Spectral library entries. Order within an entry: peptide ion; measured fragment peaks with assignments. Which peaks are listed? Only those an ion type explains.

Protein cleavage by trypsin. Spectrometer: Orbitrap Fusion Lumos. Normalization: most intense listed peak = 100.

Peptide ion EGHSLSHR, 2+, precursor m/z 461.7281
110.071/48.1 = imm(H)
175.119/35.4 = y1
195.088/6.3 = GH internal
306.118/17.8 = b3-H2O
312.175/9.9 = y2
324.129/16.0 = b3
359.690/23.2 = y6-H2O²⁺
388.202/6.7 = y7-H2O²⁺
393.151/8.5 = b4-H2O
397.207/18.6 = y7²⁺
399.210/25.0 = y3
411.165/7.7 = b4
512.288/33.7 = y4
581.311/9.8 = y5-H2O
599.325/100.0 = y5
736.382/34.3 = y6
ID confidence: 99%

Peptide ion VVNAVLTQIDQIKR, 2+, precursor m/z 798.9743
101.071/4.0 = imm(Q)
158.092/4.4 = y1-NH3
171.149/18.3 = a2
175.119/11.6 = y1
199.144/13.3 = b2
285.155/30.9 = VNA internal
303.215/6.3 = y2
313.186/27.8 = b3
356.227/6.7 = a4
384.223/50.3 = b4
483.290/8.0 = b5
544.355/19.2 = y4
557.832/4.3 = y9²⁺
659.381/10.1 = y5
699.907/4.8 = y12²⁺
772.469/17.8 = y6
900.526/26.2 = y7
1001.571/82.8 = y8
1114.656/100.0 = y9
1213.724/31.5 = y10
1284.769/10.9 = y11
1398.797/13.5 = y12
ID confidence: 99%

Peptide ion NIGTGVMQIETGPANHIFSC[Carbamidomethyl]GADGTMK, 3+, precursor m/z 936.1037
104.053/10.1 = imm(M)
110.070/4.1 = imm(H)
129.102/13.2 = y1-H2O
130.086/8.3 = y1-NH3
147.112/13.4 = y1
200.139/100.0 = a2
228.133/34.9 = b2
258.145/7.5 = TGV internal
260.106/25.3 = MQ internal
278.153/16.9 = y2
285.154/7.3 = b3
436.222/30.1 = y4
551.247/14.2 = y5
679.308/14.7 = y7
784.362/9.4 = b8-NH3
882.391/9.8 = y17²⁺
926.373/21.0 = y9
1073.434/59.7 = y10
1186.505/25.0 = y11
1323.586/8.6 = y12
1662.745/20.5 = y16
ID confidence: 99%

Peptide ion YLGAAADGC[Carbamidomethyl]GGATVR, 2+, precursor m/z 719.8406
136.075/67.3 = imm(Y)
171.112/6.2 = LG internal
175.118/13.8 = y1
200.103/8.3 = GAA internal
242.151/8.3 = LGA internal
249.159/72.9 = a2
258.109/5.7 = AAD internal
277.154/24.1 = b2
334.176/47.2 = b3
560.314/14.6 = y6
777.363/75.3 = y8
892.396/69.1 = y9
963.425/73.2 = y10
1034.468/62.8 = y11
1105.502/13.1 = y12
1162.525/100.0 = y13
ID confidence: 99%

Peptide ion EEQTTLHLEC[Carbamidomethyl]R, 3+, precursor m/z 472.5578
101.071/46.0 = imm(Q)
102.055/9.7 = a1
110.071/17.6 = imm(H)
175.120/5.0 = y1
231.096/8.8 = a2
241.081/41.2 = b2-H2O
335.148/18.0 = y2
464.191/17.4 = y3
577.275/54.3 = y4
714.333/100.0 = y5
827.418/24.6 = y6
928.462/23.2 = y7
1029.513/20.9 = y8
1139.558/5.7 = y9-H2O
1140.547/36.3 = y9-NH3
ID confidence: 98%